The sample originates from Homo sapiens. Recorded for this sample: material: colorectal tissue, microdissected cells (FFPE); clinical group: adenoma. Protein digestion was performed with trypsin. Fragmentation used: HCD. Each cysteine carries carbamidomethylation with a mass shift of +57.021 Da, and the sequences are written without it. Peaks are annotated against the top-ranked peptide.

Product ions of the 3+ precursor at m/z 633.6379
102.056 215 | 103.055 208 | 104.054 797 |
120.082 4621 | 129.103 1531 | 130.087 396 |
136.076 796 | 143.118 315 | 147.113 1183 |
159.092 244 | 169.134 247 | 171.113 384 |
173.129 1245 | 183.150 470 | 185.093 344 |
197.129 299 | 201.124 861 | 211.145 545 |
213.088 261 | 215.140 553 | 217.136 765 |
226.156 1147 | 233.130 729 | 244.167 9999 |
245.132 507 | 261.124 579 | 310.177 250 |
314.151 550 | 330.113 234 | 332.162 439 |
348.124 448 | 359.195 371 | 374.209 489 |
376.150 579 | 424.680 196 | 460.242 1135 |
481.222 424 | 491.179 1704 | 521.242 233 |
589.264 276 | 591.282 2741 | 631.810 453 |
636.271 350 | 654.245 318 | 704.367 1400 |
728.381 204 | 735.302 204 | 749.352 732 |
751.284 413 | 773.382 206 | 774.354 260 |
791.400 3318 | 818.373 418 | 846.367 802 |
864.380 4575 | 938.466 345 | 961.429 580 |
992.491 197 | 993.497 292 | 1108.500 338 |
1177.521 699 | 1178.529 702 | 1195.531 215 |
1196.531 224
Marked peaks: y1 +K (147.113), y2 +P (244.167), y3 +D (359.195), y4 +T (460.242), y5 +M (591.282), y6 +L (704.367), y7 +S (791.400), y8 +F (938.466), b2 +LP (211.145), b3 +Y (374.209), b6 +PYD (749.352), b7 +D (864.380), b8 +P (961.429), b9 +F (1108.500), b10 +S (1195.531), y1-H2O (129.103), y1-NH3 (130.087), y2-H2O (226.156), y7-H2O (773.382), b7-H2O (846.367), b10-H2O (1177.521), a2 (183.150), int. SL-CO (173.129), int. DP-CO (185.093), int. SL (201.124), int. DP (213.088), int. LM-CO (217.136), int. PY-CO (233.130), int. LM (245.132), int. PY (261.124), int. PFS-H2O (314.151), int. MTD-H2O (330.113), int. PFS (332.162), int. MTD (348.124), int. PYD (376.150), int. PYDD (491.179), int. PYPY (521.242), int. PYPYD (636.271), int. PYDDPF (735.302), imm M (104.054), imm F (120.082), imm Y (136.076), b10-H2O+i (1178.529), b10+i (1196.531)
Candidate peptides:
- LPYPYDDPFSLMTDPK - almost certain, 98%
Elemental formula: C89H127N17O27S; Calculated monoisotopic mass: 1897.8808 Da; Bond coverage: 12 of 15; Protein match: Glutathione peroxidase 2 (GPX2, P18283); Taxon: Homo sapiens; Precursor neutral mass: 1897.892 Da; Residues whose order the peaks leave open: L1-P2, P4-D6